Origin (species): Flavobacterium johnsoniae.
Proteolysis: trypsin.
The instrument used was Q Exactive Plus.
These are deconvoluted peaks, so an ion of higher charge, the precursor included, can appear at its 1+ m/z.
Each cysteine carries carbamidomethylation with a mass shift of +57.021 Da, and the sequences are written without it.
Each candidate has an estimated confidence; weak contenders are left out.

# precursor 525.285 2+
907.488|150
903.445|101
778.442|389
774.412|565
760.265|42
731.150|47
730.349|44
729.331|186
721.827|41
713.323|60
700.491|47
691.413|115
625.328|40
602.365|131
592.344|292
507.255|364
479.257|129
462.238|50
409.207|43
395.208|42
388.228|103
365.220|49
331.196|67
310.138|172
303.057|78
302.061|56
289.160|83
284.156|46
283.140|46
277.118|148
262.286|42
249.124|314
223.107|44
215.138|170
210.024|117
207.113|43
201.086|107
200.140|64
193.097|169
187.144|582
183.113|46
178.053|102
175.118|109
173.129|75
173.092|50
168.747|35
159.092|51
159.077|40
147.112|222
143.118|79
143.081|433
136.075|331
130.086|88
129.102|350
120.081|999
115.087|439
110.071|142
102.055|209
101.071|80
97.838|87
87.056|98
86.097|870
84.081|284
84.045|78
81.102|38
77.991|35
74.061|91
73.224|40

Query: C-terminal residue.
The residue is lysine (K).

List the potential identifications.
AAESVINAFK
Probability correct: 99%

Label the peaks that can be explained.
- F immonium, 120.081
- L/I immonium, 86.097
- a2, 115.087
- b2, 143.081
- y7, 778.442
- y1-H2O, 129.102
- y5, 592.344
- K-NH3 immonium, 84.081
- y1, 147.112
- E immonium, 102.055
- y8, 907.488
- y4, 479.257
- y6, 691.413
- b9, 903.445
- N immonium, 87.056
- y1-NH3, 130.086
- E-H2O immonium, 84.045
- y4-NH3, 462.238
- y3, 365.220

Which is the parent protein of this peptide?
Probable alpha-L-glutamate ligase (BKM63_13875, A0A1J7BSM1), residues 322 to 331; the same sequence is also encoded elsewhere (other genes: 1).

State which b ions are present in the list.
b2 and b9.